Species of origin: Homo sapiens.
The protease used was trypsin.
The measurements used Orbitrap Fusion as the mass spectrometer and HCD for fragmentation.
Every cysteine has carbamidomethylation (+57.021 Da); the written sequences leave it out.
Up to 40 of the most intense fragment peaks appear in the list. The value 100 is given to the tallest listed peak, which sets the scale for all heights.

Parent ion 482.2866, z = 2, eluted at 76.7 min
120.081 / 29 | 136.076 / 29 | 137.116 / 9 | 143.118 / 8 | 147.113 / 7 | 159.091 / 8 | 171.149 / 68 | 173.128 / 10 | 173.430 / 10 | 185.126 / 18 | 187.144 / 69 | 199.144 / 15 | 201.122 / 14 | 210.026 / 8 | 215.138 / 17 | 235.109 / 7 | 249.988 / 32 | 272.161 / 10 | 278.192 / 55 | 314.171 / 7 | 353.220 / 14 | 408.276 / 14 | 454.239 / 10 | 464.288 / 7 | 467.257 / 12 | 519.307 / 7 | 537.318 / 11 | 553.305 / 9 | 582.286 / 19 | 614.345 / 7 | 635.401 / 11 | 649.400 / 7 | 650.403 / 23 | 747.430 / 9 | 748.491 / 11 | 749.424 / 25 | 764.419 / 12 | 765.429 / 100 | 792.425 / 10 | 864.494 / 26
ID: VVDLEGSLK(+4) - high
Modifications: a SILAC label on K9
Molecular formula: C42H70[2H]4N10O15
Precursor error: +0.0 ppm
Explained intensity: 35%
Bonds covered: 5 of 8
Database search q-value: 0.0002
Organism: Homo sapiens
Precursor neutral mass: 962.559 Da
Order not fixed by the main ion series: G6-K9
Annotation:
y7 765.429
a2 171.149
y8 864.494
y6 650.403
b2 199.144
y4 408.276
y5 537.318
b3 314.171
y5-18 519.307